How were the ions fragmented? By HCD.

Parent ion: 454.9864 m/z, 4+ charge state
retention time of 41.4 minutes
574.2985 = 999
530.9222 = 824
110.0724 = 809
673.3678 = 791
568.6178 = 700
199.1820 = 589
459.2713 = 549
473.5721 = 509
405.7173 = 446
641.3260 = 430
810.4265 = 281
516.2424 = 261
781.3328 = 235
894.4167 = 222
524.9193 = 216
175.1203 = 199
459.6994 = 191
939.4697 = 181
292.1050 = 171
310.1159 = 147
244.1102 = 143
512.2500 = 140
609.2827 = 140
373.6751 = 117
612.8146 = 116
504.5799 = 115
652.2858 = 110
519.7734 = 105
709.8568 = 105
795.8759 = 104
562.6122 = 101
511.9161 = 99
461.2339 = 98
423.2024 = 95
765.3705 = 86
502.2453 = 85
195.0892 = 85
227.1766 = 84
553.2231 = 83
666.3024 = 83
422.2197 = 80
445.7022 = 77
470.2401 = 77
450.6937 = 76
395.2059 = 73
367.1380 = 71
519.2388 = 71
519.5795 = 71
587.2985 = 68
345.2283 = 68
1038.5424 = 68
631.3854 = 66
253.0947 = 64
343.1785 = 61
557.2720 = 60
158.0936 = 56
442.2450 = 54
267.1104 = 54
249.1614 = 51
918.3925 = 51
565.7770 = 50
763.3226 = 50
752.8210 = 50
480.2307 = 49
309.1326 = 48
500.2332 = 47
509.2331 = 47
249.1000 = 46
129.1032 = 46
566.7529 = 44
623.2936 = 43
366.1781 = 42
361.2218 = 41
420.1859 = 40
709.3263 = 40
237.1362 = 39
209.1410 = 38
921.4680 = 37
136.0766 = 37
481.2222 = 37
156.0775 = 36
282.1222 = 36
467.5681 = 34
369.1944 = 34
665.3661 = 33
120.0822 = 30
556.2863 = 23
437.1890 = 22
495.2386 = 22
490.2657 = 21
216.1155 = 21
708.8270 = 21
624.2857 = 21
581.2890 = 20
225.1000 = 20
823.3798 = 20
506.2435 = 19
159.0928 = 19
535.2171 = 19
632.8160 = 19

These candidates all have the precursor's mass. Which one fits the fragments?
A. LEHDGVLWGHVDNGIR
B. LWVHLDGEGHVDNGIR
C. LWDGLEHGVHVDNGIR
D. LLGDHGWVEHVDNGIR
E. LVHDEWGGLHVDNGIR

D.

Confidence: 99%
Peaks accounted for: y1 (175.1203), y3 (345.2283), y4 (459.2713), y5 (574.2985), y6 (673.3678), y7 (810.4265), y7(2+) (405.7173), y8 (939.4697), y8(2+) (470.2401), y9 (1038.5424), y9(2+) (519.7734), y10(2+) (612.8146), y11(2+) (641.3260), y12(2+) (709.8568), y12(3+) (473.5721), y13(3+) (511.9161), y14(2+) (795.8759), y14(3+) (530.9222), y15(3+) (568.6178), b2 (227.1766), b14(2+) (765.3705), y1-NH3 (158.0936), y4-NH3 (442.2450), y5-H2O (556.2863), y5-NH3 (557.2720), y8-H2O (921.4680), y8-H2O(2+) (461.2339), y11-NH3(2+) (632.8160), a2 (199.1820), int HG (195.0892), int HV-CO (209.1410), int GW-CO (216.1155), int DH-CO (225.1000), int HV (237.1362), int GW (244.1102), int EH-H2O (249.1000), int DH (253.0947), int EH (267.1104), int GDH (310.1159), int GWV (343.1785), int VEH (366.1781), int GDHG (367.1380), int LGDH (423.2024), immonium H (110.0724), immonium W (159.0928), y13(3+) iso1 (512.2500)